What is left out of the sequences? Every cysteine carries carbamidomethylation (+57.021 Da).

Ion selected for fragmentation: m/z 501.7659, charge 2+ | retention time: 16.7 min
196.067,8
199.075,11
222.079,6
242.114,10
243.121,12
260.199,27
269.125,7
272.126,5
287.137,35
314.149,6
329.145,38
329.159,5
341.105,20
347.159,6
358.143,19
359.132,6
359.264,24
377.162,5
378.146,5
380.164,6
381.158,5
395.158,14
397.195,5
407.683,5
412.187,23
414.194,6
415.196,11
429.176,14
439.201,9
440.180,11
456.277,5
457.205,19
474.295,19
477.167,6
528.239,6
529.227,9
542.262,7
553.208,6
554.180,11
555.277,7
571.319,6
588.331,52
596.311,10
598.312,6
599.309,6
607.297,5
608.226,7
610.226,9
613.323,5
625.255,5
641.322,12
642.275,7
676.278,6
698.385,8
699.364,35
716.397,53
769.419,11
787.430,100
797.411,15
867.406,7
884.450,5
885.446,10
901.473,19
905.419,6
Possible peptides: {"TNAQNDVLK": "99%"}
PTMs: none; Formula: C41H71N13O16; Calculated mass: 1001.5142 Da; Mass error: +3.1 ppm; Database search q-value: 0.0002; Precursor neutral mass: 1001.517 Da
Fragment matches:
199.075 → b2-NH3
260.199 → y2
269.125 → b3-H2O
287.137 → b3
314.149 → internal NAQ
329.145 → internal NDV
359.264 → y3
415.196 → b4
429.176 → internal AQND
456.277 → y4-H2O
457.205 → internal QNDV
474.295 → y4
529.227 → b5
571.319 → y5-NH3
588.331 → y5
698.385 → y6-H2O
699.364 → y6-NH3
716.397 → y6
769.419 → y7-H2O
787.430 → y7
884.450 → y8-NH3
901.473 → y8

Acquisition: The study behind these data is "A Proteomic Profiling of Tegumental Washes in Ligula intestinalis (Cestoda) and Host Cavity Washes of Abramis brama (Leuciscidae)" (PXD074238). Sample conditions: extract: PBS wash with protease inhibitors. Digestion protease: trypsin. Measured on timsTOF Pro.